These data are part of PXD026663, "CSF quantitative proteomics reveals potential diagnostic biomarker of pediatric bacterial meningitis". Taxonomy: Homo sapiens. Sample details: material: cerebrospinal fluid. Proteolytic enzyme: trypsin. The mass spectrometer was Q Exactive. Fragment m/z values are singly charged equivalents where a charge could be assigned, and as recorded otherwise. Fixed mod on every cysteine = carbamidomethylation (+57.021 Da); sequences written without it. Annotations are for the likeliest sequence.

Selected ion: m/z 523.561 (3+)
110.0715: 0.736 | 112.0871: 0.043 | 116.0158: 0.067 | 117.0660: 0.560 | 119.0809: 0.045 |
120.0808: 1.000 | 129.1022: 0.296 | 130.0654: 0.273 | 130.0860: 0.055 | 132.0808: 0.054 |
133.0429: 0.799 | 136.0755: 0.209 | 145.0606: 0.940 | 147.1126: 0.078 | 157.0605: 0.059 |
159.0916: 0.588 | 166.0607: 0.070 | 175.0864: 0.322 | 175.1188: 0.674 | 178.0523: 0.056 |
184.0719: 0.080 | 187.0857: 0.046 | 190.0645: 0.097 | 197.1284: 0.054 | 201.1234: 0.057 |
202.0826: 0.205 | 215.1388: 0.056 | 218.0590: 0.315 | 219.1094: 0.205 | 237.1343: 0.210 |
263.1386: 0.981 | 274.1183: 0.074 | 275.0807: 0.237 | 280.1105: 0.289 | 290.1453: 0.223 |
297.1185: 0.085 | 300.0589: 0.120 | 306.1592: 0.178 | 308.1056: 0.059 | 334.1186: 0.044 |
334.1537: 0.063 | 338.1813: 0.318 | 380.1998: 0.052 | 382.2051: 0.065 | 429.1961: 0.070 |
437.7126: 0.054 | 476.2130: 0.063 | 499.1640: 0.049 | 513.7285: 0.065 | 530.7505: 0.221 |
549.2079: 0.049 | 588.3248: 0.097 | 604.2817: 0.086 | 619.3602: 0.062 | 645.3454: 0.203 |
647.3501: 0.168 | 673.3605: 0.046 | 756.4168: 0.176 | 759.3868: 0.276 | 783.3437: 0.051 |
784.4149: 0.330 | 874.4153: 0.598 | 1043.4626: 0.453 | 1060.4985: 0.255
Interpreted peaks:
- immonium H, 110.07
- immonium R-NH3, 112.09
- a2, 117.07
- immonium F, 120.08
- immonium C(cam), 133.04
- immonium Y, 136.08
- b2, 145.06
- immonium W, 159.09
- y1, 175.12
- b3-H2O, 184.07
- GC-CO internal, 190.06
- b3, 202.08
- GC internal, 218.06
- GGC internal, 275.08
- CF-CO internal, 280.11
- FW-CO internal, 306.16
- CF internal, 308.11
- FW internal, 334.15
- y2, 338.18
- y6^2+, 380.20
- y7-NH3^2+, 429.20
- y7^2+, 437.71
- y8^2+, 530.75
- y4, 588.32
- y9^2+, 604.28
- y5, 645.35
- y6, 759.39
- y7, 874.42
- y8-NH3, 1043.46
- y8, 1060.50
Peptide matches: {"SGGCFWDNGHLYR": "confident, 99%"}
Modified residues: only the fixed ones; Molecular formula: C69H93N21O20S; Calculated mass: 1567.6626 Da; Explained intensity: 68%; Bonds covered: 10 of 12; Neutral mass: 1567.661 Da; Specificity: one end was not made by the enzyme